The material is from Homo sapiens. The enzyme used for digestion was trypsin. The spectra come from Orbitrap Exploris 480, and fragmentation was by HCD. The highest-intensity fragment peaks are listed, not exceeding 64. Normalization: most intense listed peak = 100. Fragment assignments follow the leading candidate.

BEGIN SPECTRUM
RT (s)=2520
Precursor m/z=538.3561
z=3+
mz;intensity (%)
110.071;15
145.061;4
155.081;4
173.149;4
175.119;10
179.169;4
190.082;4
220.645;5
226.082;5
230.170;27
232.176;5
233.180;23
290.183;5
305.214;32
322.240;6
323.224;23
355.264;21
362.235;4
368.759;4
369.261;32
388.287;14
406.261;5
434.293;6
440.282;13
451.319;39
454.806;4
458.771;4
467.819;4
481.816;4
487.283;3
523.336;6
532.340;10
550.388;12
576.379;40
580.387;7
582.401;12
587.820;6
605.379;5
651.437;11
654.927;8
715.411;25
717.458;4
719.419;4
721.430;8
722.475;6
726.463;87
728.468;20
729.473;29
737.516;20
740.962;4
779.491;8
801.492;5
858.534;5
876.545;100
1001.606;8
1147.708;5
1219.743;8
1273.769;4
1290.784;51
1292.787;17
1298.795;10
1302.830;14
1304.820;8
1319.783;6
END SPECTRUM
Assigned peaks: 451.319 y1, 550.388 y2, 651.437 y3, 722.475 y4, 779.491 y5, 876.545 y6, 737.516 b1, 369.261 b1++, 481.816 b4++, 532.340 b5++, 434.293 y1-NH3, 858.534 y6-H2O, 523.336 b5-H2O++, 305.214 whole tag
First choice: [TMTpro]-K[TMTpro]PGATVK[TMTpro] (confidence 0.99)
Molecular formula: C55[13C]21H132N12[15N]6O18 | Theoretical neutral mass: 1612.0494 Da | Mass error: -1.8 ppm | Explained intensity: 32% | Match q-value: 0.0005 | Species: Homo sapiens | Neutral mass: 1612.046 Da